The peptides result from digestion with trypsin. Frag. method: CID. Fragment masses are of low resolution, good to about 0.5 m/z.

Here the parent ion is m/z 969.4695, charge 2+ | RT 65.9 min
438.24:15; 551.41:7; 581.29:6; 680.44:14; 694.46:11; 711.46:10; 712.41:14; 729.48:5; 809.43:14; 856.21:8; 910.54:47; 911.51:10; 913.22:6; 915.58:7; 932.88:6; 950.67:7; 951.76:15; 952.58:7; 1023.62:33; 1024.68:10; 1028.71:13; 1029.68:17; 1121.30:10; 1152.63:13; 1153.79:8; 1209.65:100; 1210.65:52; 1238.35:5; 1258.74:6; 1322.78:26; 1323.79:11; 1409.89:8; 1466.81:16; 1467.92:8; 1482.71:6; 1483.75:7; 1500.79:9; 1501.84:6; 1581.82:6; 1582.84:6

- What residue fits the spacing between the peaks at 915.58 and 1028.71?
  The separation is 113.13, consistent with leucine or isoleucine (L/I) at residue mass 113.08.

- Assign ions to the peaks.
  y3 +YQK	438.24
y4 +I	551.41
y5 +E	680.44
y6 +E	809.43
y7 +T	910.54
y8 +I	1023.62
y9 +E	1152.63
y10 +G	1209.65
y11 +I	1322.78
y12 +S	1409.89
y13 +G	1466.81
y14 +D	1581.82
y15++ +E	856.21
y16++ +N	913.22
b7	729.48
b9 +GE	915.58
b10 +I	1028.71
b12 +TE	1258.74
b14 +EI	1500.79
b7-H2O	711.46
b7-NH3	712.41
b14-H2O	1482.71
b14-NH3	1483.75
y7 13C	911.51
y8 13C	1024.68
y9 13C	1153.79
y10 13C	1210.65
y11 13C	1323.79
y13 13C	1467.92
b14 13C	1501.84
y14 13C	1582.84

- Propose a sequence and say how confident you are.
  LNEDGSIGEITEEIYQK, 0.99